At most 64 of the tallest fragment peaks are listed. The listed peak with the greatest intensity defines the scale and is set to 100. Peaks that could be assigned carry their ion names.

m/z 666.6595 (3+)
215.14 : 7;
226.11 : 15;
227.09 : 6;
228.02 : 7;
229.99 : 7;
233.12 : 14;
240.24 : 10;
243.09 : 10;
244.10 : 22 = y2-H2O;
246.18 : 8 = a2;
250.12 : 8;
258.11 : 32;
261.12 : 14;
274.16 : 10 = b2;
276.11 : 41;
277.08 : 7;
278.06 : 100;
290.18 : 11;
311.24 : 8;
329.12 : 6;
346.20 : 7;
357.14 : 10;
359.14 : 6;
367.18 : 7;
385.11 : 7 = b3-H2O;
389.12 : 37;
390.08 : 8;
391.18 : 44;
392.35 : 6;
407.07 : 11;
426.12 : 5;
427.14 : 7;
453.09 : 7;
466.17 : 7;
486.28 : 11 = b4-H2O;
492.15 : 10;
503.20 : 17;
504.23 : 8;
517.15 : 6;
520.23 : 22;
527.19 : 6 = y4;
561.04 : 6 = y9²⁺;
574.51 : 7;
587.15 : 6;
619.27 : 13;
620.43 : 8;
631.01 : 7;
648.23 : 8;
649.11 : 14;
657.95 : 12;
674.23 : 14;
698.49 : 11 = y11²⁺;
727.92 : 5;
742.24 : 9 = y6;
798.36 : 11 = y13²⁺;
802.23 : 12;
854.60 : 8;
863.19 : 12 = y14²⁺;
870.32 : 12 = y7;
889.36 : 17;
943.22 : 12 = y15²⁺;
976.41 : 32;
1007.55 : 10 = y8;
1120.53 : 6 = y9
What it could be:
1. LC[Carbamidomethyl]ETVFQLHQSQHQSR [very strong, 99%]
PTMs: carbamidomethylation on C2 | Formula: C84H132N28O27S | Calculated mass: 1996.9537 Da | Precursor error: +1.5 ppm | Intensity explained: 18% | Bond coverage: 9 of 15 | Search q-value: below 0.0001 | Protein match: Dynamin-like protein A (dynA, P54159) | Residues: 919-934 | Taxon: Bacillus subtilis | Neutral mass: 1996.957 Da | Order taken from the database: T4-V5, F6-Q7, S11-Q12, H13-R16

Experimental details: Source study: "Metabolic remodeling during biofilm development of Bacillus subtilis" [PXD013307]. The sample material stems from Bacillus subtilis subsp. subtilis NCIB 3610 = ATCC 6051 = DSM 10. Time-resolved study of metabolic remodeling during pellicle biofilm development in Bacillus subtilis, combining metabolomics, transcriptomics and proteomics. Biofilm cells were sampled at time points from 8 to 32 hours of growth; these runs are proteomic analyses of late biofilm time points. The sample: strain: NCIB 3610; material: pellicle biofilm cells; time: 28 h. Protease for the digest: trypsin. Fragmentation by HCD. Fragment tolerance: 0.5 m/z.